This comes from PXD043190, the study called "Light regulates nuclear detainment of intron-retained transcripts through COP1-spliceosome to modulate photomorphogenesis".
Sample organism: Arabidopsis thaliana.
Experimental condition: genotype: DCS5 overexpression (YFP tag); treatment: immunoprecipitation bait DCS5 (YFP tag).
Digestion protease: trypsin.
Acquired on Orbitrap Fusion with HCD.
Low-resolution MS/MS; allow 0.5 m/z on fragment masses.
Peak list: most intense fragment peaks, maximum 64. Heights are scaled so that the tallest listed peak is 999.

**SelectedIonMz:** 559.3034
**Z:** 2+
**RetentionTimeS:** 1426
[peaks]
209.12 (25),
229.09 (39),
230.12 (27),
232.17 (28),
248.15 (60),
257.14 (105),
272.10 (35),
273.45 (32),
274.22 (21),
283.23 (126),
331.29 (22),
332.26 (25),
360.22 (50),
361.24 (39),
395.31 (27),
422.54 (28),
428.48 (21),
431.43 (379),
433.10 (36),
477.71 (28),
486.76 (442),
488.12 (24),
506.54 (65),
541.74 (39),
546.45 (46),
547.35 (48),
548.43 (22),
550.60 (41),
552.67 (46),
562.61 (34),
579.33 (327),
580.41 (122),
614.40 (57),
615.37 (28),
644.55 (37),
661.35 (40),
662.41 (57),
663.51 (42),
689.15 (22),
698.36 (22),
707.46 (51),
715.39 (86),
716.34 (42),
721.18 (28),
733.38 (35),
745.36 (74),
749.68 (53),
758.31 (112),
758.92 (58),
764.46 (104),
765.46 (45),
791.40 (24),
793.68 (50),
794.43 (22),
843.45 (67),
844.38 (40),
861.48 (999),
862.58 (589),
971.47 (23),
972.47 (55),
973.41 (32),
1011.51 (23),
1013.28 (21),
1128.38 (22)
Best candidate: GAQPGKPSFTK (0.99)
Modifications: none; Chemical formula: C50H80N14O15; Precursor mass error: -0.5 ppm; Explained intensity: 55%; Bonds covered: 7 of 10; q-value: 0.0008; Termini: one end was not made by the enzyme; Order not fixed by the main ion series: G1-Q3, P7-S8
Assigned peaks:
m/z 229.09: a3
m/z 248.15: y2
m/z 257.14: b3
m/z 395.31: y3
m/z 431.43: y8(2+)
m/z 579.33: y5
m/z 580.41: y5 13C
m/z 707.46: y6
m/z 764.46: y7
m/z 765.46: y7 13C
m/z 843.45: y8-H2O
m/z 861.48: y8
m/z 862.58: y8 13C
m/z 971.47: b10